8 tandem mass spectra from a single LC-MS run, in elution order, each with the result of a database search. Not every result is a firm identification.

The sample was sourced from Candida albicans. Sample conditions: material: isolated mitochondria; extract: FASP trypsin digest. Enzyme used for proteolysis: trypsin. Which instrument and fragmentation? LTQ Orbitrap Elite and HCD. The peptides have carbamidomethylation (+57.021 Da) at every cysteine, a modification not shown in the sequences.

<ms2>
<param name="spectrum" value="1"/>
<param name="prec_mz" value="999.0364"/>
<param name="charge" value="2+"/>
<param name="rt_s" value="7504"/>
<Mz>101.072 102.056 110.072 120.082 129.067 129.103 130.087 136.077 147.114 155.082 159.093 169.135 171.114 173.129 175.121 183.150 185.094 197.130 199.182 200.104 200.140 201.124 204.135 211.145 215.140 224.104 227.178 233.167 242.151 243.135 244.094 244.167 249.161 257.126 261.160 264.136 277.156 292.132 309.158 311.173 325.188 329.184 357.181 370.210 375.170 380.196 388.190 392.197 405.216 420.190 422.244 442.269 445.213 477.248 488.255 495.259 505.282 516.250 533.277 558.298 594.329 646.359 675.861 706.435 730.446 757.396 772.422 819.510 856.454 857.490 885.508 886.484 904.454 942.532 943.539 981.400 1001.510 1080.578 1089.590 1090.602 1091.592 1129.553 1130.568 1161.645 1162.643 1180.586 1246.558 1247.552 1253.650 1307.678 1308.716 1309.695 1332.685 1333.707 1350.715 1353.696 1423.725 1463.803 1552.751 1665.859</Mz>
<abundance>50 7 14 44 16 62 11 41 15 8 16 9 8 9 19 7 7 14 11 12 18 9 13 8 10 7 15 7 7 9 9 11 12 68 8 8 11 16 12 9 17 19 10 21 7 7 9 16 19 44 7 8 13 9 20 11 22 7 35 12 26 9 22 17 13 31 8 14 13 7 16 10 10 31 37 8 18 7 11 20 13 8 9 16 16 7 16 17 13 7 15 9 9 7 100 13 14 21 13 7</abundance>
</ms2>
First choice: GAQYILPPNSVVYFGSVGK as its M+1 isotope, probability 99%
Chemical formula: C94H142N22O26; Calculated monoisotopic mass: 1995.0466 Da; Share of listed intensity explained: 46%; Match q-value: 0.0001; Protein: Adenosine kinase (ADO1, A0A1D8PQ26); Stretches of unproven order: G1-A2, P8-V11, F14-V17
Labelled peaks: {"a2": 101.072, "immonium F": 120.082, "b2": 129.067, "y1-H2O": 129.103, "y1-NH3": 130.087, "immonium Y": 136.077, "y1": 147.114, "y2": 204.135, "b3": 257.126, "internal FGS": 292.132, "internal PPN": 309.158, "a4": 392.197, "internal QYI": 405.216, "b4": 420.190, "internal LPPN": 422.244, "internal PPNSV": 495.259, "a5": 505.282, "b5-NH3": 516.250, "b5": 533.277, "y6": 594.329, "b6": 646.359, "y13^2+": 675.861, "y7": 757.396, "y8": 856.454, "y12": 1253.650, "y13": 1350.715, "y14": 1463.803}

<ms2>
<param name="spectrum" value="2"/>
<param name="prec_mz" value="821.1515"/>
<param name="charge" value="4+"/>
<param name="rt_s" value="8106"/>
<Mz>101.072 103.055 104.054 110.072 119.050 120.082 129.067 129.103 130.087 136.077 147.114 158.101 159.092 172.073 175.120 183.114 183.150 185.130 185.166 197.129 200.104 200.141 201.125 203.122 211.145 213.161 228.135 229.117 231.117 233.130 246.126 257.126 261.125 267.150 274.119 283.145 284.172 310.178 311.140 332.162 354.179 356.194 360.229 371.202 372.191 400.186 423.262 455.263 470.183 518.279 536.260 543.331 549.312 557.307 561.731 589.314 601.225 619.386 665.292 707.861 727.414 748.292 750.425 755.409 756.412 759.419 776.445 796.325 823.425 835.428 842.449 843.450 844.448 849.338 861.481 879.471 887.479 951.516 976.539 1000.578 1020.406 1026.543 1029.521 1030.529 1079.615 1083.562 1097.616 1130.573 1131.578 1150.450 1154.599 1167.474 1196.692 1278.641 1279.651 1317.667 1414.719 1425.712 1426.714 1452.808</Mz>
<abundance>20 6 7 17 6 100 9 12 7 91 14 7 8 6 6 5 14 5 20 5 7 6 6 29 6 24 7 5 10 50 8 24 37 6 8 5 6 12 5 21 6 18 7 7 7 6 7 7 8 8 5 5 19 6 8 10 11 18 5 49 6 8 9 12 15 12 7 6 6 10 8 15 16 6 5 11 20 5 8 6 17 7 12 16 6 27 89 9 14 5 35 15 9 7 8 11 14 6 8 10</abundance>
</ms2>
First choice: GGSMHMFTNGFYGGN[Deamidated]GIVGAQVPLGAGLAFSHK as its M+1 isotope, probability 85%
Chemical formula: C147H218N40O42S2; Calculated monoisotopic mass: 3279.5594 Da; Share of listed intensity explained: 44%; Protein: Pyruvate dehydrogenase E1 component subunit alpha (PDA1, Q5A0Z9); Stretches of unproven order: G1-H5, N9-G10, Y12-N15, G16-I17, G19-Q21, G25-A26, G27-L28
Labelled peaks: {"immonium Q": 101.072, "immonium M": 104.054, "immonium H": 110.072, "immonium F": 120.082, "y1-H2O": 129.103, "y1-NH3": 130.087, "immonium Y": 136.077, "y1": 147.114, "internal VGA": 228.135, "internal GAQ": 257.126, "y2-NH3": 267.150, "y2": 284.172, "y3-NH3": 354.179, "internal VGAQ": 356.194, "y3": 371.202, "b5": 470.183, "y4": 518.279, "y11^2+": 549.312, "y5": 589.314, "b6": 601.225, "b7": 748.292, "y7": 759.419, "y16^2+": 776.445, "b8": 849.338, "y18^2+": 861.481, "y9": 887.479, "y10": 1000.578, "b10": 1020.406, "y11-H2O": 1079.615, "y11": 1097.616, "b11-NH3": 1150.450, "b11": 1167.474, "y12": 1196.692, "y15": 1452.808}

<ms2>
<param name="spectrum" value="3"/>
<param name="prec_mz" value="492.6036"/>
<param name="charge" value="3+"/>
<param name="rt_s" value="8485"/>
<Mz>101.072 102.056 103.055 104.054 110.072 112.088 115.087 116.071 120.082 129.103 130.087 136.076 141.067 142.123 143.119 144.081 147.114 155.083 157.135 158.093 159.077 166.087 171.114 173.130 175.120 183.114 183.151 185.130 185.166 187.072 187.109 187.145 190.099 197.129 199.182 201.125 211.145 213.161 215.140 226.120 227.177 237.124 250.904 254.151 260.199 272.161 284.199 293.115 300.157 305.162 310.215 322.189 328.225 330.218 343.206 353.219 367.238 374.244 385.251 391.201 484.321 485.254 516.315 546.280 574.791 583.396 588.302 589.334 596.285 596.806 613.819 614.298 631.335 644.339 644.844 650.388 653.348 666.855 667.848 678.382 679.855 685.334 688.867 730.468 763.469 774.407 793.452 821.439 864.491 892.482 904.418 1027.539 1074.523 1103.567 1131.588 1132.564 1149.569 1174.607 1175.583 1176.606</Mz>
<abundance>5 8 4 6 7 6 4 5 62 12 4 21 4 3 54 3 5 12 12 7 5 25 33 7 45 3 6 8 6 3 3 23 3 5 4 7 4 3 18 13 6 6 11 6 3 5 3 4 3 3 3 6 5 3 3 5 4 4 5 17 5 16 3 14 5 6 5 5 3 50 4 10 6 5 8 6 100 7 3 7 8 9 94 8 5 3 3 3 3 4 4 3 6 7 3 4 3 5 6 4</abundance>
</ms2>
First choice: unidentified

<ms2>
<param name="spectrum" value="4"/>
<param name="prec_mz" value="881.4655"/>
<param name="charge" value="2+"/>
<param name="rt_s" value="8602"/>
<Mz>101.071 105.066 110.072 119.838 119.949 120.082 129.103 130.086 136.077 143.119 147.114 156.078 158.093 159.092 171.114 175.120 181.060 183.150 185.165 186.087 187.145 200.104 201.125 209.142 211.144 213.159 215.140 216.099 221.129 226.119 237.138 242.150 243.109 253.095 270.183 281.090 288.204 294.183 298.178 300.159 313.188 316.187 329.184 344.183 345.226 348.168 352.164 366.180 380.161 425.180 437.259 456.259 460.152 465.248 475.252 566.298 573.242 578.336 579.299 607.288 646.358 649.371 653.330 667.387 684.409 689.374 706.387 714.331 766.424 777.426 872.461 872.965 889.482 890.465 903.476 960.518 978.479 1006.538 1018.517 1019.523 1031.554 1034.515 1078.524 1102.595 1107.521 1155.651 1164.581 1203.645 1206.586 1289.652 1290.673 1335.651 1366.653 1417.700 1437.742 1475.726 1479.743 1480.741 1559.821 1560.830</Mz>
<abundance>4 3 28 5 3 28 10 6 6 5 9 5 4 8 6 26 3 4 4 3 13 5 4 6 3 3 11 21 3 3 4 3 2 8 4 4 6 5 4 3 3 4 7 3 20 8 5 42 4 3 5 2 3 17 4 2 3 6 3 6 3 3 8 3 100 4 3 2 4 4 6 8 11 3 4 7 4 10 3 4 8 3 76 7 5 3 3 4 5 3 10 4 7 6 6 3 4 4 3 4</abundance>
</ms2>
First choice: GLVWEGSVLDPIEGIR + a sodium ion in place of a proton (+21.982 Da) (site open), probability 90%
Protein: Citrate synthase (CIT1, A0A1D8PSH3)
Labelled peaks: {"a2": 143.119, "y1-NH3": 158.093, "immonium W": 159.092, "b2": 171.114, "y1": 175.120, "b3": 270.183, "y2": 288.204, "internal IEG": 300.159, "y3": 345.226, "b4": 456.259, "b5": 607.288, "y6-NH3": 667.387, "y6": 684.409, "prec-H2O^2+": 872.461, "prec-H2O^2+ M+1": 872.965, "b10": 1078.524, "y11": 1155.651, "y12-NH3": 1289.652, "b13": 1417.700, "y13-NH3": 1475.726}

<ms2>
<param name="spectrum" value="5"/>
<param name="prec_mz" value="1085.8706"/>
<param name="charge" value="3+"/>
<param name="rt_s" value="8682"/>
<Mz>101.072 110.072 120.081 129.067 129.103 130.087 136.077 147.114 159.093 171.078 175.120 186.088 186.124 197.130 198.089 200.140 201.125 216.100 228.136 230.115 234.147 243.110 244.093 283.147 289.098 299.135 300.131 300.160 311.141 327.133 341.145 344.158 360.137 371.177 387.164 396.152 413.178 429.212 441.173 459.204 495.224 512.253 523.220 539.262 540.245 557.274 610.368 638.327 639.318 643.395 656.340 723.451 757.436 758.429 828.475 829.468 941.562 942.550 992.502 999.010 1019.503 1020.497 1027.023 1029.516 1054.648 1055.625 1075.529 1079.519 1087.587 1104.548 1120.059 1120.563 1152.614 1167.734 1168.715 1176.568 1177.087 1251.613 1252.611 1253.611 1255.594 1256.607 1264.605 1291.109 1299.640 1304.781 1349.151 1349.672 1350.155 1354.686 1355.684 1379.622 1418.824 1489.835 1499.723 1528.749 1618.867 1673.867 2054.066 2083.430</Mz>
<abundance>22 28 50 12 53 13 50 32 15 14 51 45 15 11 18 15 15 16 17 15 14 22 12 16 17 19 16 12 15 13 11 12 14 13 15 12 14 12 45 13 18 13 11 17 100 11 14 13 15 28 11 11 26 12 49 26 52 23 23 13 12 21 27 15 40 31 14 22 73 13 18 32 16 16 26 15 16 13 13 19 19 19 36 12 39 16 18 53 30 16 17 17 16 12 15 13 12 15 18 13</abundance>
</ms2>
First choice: QSGANVVACQWGFDDEANHLLLANGLNAIR as its M+2 isotope, probability 80% or QSGANVVACQWGFDDEAN[Deamidated]HLLLANGLNAIR as its M+1 isotope, probability 10% or QSGANVVACQ[Deamidated]WGFDDEANHLLLANGLNAIR as its M+1 isotope, probability 10%
A deamidated peptide is hard to tell from a heavier isotope of the unmodified one.
Protein: T-complex protein 1 subunit epsilon (CCT5, Q59Z12)
Labelled peaks (top candidate): {"a1": 101.072, "immonium H": 110.072, "immonium F": 120.081, "immonium W": 159.093, "y1": 175.120, "b2-H2O": 198.089, "b2": 216.100, "internal GAN": 243.110, "b4-NH3": 327.133, "b4": 344.158, "internal ACQ": 360.137, "b5-NH3": 441.173, "internal VACQ": 459.204, "b6-H2O": 539.262, "b6-NH3": 540.245, "b6": 557.274, "b7-H2O": 638.327, "b7-NH3": 639.318, "y6": 643.395, "b7": 656.340, "y7": 757.436, "y8": 828.475, "y9": 941.562, "y19^2+": 1027.023, "y10": 1054.648, "prec-NH3^3+": 1079.519, "y20^2+": 1120.059, "y20^2+ M+1": 1120.563, "y11": 1167.734, "y22-NH3^2+": 1255.594, "y23-NH3^2+": 1291.109, "y23^2+": 1299.640, "y12": 1304.781, "y24^2+": 1349.151, "y13": 1418.824, "y14": 1489.835}

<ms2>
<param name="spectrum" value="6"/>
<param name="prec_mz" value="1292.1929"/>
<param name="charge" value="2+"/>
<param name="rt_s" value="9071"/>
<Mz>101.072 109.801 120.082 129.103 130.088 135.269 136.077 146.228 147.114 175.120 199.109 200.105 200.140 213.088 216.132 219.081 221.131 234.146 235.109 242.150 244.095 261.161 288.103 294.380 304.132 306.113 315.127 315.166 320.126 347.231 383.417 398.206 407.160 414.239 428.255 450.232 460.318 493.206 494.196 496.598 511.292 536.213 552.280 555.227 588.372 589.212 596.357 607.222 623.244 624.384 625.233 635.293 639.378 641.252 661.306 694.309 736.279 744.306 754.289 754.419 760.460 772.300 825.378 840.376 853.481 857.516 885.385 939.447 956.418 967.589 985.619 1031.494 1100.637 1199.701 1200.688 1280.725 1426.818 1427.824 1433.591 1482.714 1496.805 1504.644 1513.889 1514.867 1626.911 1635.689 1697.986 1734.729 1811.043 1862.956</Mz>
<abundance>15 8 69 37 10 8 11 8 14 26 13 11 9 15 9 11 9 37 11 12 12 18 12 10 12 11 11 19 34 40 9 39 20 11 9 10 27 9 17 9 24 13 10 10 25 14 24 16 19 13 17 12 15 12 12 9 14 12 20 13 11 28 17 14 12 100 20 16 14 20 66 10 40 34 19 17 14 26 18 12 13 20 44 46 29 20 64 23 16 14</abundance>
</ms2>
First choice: MSSFGDFIALSNIVDKPTAQIISK as its M+1 isotope, probability 99%
Chemical formula: C116H188N28O36S; Calculated monoisotopic mass: 2581.3462 Da; Share of listed intensity explained: 62%; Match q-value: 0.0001; Protein: Bifunctional phosphoribosylaminoimidazolecarboxamide formyltransferase/IMP cyclohydrolase (ADE17, Q5A6R2); Stretches of unproven order: M1-S2, F4-D6, N12-I13, T18-A19
Labelled peaks: {"immonium Q": 101.072, "immonium F": 120.082, "y1-H2O": 129.103, "y1-NH3": 130.088, "y1": 147.114, "internal PT": 199.109, "internal AQ": 200.105, "y2-H2O": 216.132, "b2": 219.081, "y2": 234.146, "internal SF": 235.109, "internal QI": 242.150, "internal FI": 261.161, "b3-H2O": 288.103, "b3": 306.113, "internal LSN": 315.166, "internal FGD": 320.126, "y3": 347.231, "internal PTAQ": 398.206, "internal SFGD": 407.160, "internal SNIV": 414.239, "internal LSNI": 428.255, "y4": 460.318, "internal PTAQI": 511.292, "y5": 588.372, "b6-H2O": 607.222, "b6": 625.233, "a7": 744.306, "b7-H2O": 754.289, "y7": 760.460, "b7": 772.300, "y8": 857.516, "b8": 885.385, "b9": 956.418, "y9-H2O": 967.589, "y9": 985.619, "y10": 1100.637, "y11": 1199.701, "y13": 1426.818, "y13 M+1": 1427.824, "b14": 1482.714, "y14": 1513.889, "y16": 1697.986, "y17": 1811.043}

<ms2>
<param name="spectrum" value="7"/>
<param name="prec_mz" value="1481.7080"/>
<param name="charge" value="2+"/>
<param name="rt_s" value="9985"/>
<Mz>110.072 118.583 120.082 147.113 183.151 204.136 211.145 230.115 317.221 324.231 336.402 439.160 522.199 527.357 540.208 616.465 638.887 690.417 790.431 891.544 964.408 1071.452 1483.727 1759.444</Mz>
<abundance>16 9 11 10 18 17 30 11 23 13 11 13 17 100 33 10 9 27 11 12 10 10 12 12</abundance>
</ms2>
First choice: EN[Deamidated]GHTPSEAFNETVEEATQSLYPLIGK, probability 85%
Chemical formula: C129H196N32O48; Calculated monoisotopic mass: 2961.3880 Da; Share of listed intensity explained: 81%; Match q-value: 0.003; Protein: Ketol-acid reductoisomerase, mitochondrial (ILV5, A0A1D8PPG7); Stretches of unproven order: E1-H4, P6-F10, N11-L21, P23-L24
Labelled peaks: {"immonium H": 110.072, "immonium F": 120.082, "y1": 147.113, "internal PL-CO": 183.151, "y2": 204.136, "internal PL": 211.145, "internal TQ": 230.115, "y3": 317.221, "internal PLI": 324.231, "b4": 439.160, "b5-H2O": 522.199, "y5": 527.357, "b5": 540.208, "y6": 690.417, "b18-NH3^2+": 964.408, "b10": 1071.452}

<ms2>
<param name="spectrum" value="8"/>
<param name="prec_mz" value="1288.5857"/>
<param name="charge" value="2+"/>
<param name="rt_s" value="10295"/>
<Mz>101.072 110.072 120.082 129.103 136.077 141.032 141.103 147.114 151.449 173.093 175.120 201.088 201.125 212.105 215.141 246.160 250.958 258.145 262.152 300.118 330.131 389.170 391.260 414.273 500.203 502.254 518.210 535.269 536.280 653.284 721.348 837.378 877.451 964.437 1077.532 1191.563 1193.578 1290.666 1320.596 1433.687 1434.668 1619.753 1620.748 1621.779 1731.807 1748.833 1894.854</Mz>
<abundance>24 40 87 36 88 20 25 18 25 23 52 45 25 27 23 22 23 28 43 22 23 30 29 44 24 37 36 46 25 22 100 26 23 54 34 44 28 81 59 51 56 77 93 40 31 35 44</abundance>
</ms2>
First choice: TSEAEYFQWLENIQDWCISR as its M+1 isotope, probability 65% or TSEAEYFQ[Deamidated]WLENIQDWCISR, probability 35%
A deamidated peptide is hard to tell from a heavier isotope of the unmodified one.
Protein: valine--tRNA ligase (VAS1, A0A1D8PHR0)
Labelled peaks (top candidate): {"immonium Q": 101.072, "immonium F": 120.082, "immonium Y": 136.077, "internal EA-CO": 173.093, "y1": 175.120, "internal EA": 201.088, "internal IS": 201.125, "y2": 262.152, "b3-H2O": 300.118, "internal EAE": 330.131, "b4": 389.170, "b5-H2O": 500.203, "b5": 518.210, "y4": 535.269, "y5": 721.348, "y7": 964.437, "y8": 1077.532, "y9": 1191.563, "y10": 1320.596, "y11": 1433.687, "y12": 1619.753, "y12 M+1": 1620.748}